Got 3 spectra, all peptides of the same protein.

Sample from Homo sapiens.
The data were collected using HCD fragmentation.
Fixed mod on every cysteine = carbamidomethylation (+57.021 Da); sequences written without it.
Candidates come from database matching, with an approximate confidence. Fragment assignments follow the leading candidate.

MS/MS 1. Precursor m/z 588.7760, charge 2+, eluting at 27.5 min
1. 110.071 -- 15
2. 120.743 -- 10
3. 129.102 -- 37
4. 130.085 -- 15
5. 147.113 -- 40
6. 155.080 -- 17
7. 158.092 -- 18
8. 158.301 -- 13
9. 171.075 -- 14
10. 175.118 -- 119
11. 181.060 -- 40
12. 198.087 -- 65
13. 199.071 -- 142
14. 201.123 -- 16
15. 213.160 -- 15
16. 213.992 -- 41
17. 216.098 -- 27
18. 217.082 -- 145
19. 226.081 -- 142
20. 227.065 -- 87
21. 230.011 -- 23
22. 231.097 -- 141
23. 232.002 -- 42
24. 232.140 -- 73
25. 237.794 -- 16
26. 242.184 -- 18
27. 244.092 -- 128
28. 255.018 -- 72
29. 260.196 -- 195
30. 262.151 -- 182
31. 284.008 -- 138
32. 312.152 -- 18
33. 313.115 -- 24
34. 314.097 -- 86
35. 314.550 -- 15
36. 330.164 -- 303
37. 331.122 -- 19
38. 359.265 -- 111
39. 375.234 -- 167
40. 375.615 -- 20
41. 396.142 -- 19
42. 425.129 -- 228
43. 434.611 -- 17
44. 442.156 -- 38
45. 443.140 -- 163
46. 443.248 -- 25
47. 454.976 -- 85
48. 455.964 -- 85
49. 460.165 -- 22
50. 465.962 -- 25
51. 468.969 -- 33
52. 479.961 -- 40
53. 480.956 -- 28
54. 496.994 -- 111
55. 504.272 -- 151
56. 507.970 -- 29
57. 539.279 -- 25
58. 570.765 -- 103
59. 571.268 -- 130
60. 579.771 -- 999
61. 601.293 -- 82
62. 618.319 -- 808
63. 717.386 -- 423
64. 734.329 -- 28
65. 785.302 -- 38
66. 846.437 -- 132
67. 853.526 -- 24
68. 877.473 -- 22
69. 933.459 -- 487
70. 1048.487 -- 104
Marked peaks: [(158.092, "y1-NH3"), (175.118, "y1"), (199.071, "internal SE-H2O"), (201.123, "internal LS"), (216.098, "a2"), (217.082, "internal SE"), (226.081, "b2-H2O"), (227.065, "b2-NH3"), (244.092, "b2"), (262.151, "y2"), (312.152, "internal ELS-H2O"), (313.115, "b3-H2O"), (314.097, "b3-NH3"), (330.164, "internal ELS"), (331.122, "b3"), (375.234, "y3"), (442.156, "b4-H2O"), (443.140, "b4-NH3"), (460.165, "b4"), (504.272, "y4"), (579.771, "precursor-H2O++"), (601.293, "y5-NH3"), (618.319, "y5"), (717.386, "y6"), (846.437, "y7"), (933.459, "y8"), (1048.487, "y9")]
Proposed peptide: QDSEVNELSR [99%]

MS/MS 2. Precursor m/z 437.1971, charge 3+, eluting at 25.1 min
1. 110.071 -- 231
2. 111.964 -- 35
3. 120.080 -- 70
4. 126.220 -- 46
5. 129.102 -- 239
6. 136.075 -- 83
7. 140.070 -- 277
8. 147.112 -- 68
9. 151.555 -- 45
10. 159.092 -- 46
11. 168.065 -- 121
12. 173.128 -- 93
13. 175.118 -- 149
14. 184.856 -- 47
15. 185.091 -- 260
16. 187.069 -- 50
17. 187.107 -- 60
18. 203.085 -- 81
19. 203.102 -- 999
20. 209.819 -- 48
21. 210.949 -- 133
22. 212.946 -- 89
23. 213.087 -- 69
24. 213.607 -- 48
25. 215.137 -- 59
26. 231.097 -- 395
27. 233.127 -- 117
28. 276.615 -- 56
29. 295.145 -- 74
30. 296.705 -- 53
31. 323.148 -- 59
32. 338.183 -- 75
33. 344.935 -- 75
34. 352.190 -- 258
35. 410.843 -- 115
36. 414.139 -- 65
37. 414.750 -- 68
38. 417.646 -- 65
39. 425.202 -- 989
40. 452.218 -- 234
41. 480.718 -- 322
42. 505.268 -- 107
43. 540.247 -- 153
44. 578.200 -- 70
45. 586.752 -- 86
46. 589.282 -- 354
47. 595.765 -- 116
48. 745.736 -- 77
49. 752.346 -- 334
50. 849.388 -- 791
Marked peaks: [(110.071, "immonium H"), (136.075, "immonium Y"), (175.118, "y1"), (203.102, "a2"), (213.087, "b2-H2O"), (231.097, "b2"), (295.145, "y4++"), (338.183, "y2"), (425.202, "y6++"), (452.218, "y3"), (480.718, "y7-H2O++"), (540.247, "y8++"), (589.282, "y4"), (595.765, "y9-H2O++"), (752.346, "y5"), (849.388, "y6")]
Proposed peptide: TETEPYHNYR [99%]

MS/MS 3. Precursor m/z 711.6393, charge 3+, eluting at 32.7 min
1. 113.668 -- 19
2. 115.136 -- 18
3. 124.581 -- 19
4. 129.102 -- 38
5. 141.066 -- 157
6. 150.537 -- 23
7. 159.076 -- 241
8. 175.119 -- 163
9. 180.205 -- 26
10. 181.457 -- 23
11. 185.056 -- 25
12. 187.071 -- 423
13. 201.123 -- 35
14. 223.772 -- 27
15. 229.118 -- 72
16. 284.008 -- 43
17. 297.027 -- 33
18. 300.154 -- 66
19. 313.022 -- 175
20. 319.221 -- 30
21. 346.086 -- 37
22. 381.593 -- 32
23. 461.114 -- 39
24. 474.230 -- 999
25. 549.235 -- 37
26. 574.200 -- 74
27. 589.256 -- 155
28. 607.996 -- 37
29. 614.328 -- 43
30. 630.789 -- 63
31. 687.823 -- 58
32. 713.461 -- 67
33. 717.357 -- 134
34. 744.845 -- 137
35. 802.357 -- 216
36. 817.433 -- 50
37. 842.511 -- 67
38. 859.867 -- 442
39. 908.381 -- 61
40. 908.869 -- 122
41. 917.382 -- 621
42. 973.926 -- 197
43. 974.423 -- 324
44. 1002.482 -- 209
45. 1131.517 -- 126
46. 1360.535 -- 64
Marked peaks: [(159.076, "a2"), (175.119, "y1"), (187.071, "b2"), (201.123, "internal ID-CO"), (229.118, "internal ID"), (300.154, "b3"), (346.086, "internal DDD"), (461.114, "internal DDDD"), (474.230, "y4"), (589.256, "y5"), (630.789, "y11++"), (717.357, "y6"), (744.845, "y13++"), (802.357, "y14++"), (859.867, "y15++"), (908.381, "y16-H2O++"), (908.869, "y16-NH3++"), (917.382, "y16++"), (973.926, "y17++"), (974.423, "y17++ M+1"), (1002.482, "y9"), (1131.517, "y10")]
Proposed peptide: GEIDDDDLEEGEVKDPSDR [99%]

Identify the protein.
Zinc finger CCCH domain-containing protein 18 (ZC3H18, Q86VM9).

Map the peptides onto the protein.
QDSEVNELSR (81-90), GEIDDDDLEEGEVKDPSDR (198-216), TETEPYHNYR (393-402).

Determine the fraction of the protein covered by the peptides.
The sequence coverage is 39 of 953 residues, equal to 4%.